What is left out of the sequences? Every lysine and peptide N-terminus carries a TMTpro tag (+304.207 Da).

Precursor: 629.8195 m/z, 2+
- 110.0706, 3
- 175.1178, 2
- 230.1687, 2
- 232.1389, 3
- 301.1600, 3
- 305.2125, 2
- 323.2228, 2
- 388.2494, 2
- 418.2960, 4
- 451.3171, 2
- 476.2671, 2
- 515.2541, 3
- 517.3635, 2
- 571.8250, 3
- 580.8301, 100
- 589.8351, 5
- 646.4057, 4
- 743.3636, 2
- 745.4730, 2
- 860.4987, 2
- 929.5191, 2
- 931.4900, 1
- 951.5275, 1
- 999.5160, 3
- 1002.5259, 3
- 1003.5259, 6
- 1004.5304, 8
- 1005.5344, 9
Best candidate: LVEVDS[Phospho]GR (0.99)
Formula: C44[13C]7H89N12[15N]2O20P | Monoisotopic mass: 1257.6291 Da | Error: -3.7 ppm | Intensity explained: 72% | Cleavages seen: 7 of 7 | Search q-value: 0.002 | Neutral mass: 1257.624 Da | Stretches of unproven order: none
Peak identities:
- 110.0706, 3 ?
- 175.1178, 2 y1
- 230.1687, 2 ?
- 232.1389, 3 y2
- 301.1600, 3 y3-H3PO4
- 305.2125, 2 whole tag
- 323.2228, 2 ?
- 388.2494, 2 ?
- 418.2960, 4 b1
- 451.3171, 2 ?
- 476.2671, 2 ?
- 515.2541, 3 y5-H3PO4
- 517.3635, 2 b2
- 571.8250, 3 ?
- 580.8301, 100 precursor-H3PO4(2+)
- 589.8351, 5 ?
- 646.4057, 4 b3
- 743.3636, 2 y7-H3PO4
- 745.4730, 2 b4
- 860.4987, 2 b5
- 929.5191, 2 b6-H3PO4
- 931.4900, 1 ?
- 951.5275, 1 ?
- 999.5160, 3 ?
- 1002.5259, 3 ?
- 1003.5259, 6 ?
- 1004.5304, 8 ?
- 1005.5344, 9 ?

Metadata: The sample: fraction: 5. Digestion: trypsin. The fragments were produced by HCD.